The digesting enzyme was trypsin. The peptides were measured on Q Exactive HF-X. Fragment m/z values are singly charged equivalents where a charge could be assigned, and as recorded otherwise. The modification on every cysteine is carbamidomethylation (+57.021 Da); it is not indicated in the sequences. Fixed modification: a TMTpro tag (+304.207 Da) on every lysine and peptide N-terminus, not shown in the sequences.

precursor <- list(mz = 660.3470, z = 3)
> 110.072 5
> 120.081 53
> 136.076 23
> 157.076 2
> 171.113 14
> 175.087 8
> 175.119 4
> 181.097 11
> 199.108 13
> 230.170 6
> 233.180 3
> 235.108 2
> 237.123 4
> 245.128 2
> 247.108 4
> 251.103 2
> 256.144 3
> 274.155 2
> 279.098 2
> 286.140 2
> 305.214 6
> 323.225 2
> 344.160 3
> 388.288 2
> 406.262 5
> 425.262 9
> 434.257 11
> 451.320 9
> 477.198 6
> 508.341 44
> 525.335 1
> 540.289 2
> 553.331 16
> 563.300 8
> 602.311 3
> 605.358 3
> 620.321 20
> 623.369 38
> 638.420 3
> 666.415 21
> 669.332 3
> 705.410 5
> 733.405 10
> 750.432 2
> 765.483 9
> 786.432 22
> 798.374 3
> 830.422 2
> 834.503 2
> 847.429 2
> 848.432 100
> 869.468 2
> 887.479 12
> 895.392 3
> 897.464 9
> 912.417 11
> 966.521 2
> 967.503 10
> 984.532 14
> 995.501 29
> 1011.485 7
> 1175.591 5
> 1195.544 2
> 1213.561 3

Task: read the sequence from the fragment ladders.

The precursor, m/z 660.3470 with charge state 3+, has neutral mass 1978.019 Da.

Reading from the C-terminal end, the y series starts at water plus a proton (19.018):
y1 451.320: +432.302 = K(+304.21)
y2 508.341: +57.021 = G
y3 623.369: +115.028 = D
y4 786.432: +163.063 = Y
y5 887.479: +101.047 = T
y6 984.532: +97.053 = P
Spacing between the final y ion and MH+: 994.49 = a stretch that the mass alone does not identify

Start at 1.007 (a proton) and follow the b series from the N-terminus:
b1 434.257: +433.250 = E with the terminal +304.21
b2 563.300: +129.043 = E
b3 620.321: +57.021 = G
b4 733.405: +113.084 = L/I
b5 848.432: +115.027 = D
b6 995.501: +147.069 = F

Result: EEGLDFPTYDGK, 1978.018 Da (calculated). Note that the steps do not separate L from I.

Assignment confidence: almost certain, 99%
Fragment assignments: 120.08 [immonium F], 136.08 [immonium Y], 171.11 [internal-GL], 181.10 [internal-PT-H2O], 199.11 [internal-PT], 245.13 [internal-FP], 251.10 [internal-YD-CO], 279.10 [internal-YD], 286.14 [internal-GLD], 305.21 [cleaved tag], 406.26 [a1], 434.26 [b1], 451.32 [y1], 477.20 [internal-PTYD], 508.34 [y2], 563.30 [b2], 602.31 [b3-H2O], 605.36 [y3-H2O], 620.32 [b3], 623.37 [y3], 705.41 [a4], 733.41 [b4], 786.43 [y4], 830.42 [b5-H2O], 848.43 [b5], 869.47 [y5-H2O], 887.48 [y5], 966.52 [y6-H2O], 967.50 [y6-NH3], 984.53 [y6], 995.50 [b6], 1175.59 [b8-H2O]